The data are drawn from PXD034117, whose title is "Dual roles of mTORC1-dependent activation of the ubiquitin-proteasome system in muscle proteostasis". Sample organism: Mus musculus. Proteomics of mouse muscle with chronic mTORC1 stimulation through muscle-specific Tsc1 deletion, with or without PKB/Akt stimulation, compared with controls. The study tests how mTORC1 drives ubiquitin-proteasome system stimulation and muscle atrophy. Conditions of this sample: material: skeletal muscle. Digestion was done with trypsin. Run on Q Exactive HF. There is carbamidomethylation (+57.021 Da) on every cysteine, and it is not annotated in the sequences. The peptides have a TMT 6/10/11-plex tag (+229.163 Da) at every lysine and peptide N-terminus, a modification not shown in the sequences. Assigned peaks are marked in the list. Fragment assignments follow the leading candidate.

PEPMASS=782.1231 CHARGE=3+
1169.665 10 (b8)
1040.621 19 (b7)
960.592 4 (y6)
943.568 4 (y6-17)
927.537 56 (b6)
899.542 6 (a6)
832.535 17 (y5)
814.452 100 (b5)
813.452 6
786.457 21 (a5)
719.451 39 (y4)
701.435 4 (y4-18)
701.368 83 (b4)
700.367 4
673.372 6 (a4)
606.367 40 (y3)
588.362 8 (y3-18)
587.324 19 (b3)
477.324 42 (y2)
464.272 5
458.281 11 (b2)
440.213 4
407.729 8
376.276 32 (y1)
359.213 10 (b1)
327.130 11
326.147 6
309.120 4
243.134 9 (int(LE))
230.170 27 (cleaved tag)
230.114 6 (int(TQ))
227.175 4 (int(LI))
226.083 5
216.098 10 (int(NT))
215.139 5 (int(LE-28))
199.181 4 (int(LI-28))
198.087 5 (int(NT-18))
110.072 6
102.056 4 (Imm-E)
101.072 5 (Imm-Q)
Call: EVENLILENTQLLETK
How sure: high
Modifications: only the fixed ones; Chemical formula: C98[13C]8H180N22[15N]2O34; Theoretical neutral mass: 2343.3303 Da; Precursor mass error: +7.3 ppm; Bond coverage: 14 of 15; Protein: C-Jun-amino-terminal kinase-interacting protein 4 (Spag9, Q58A65); Species: Mus musculus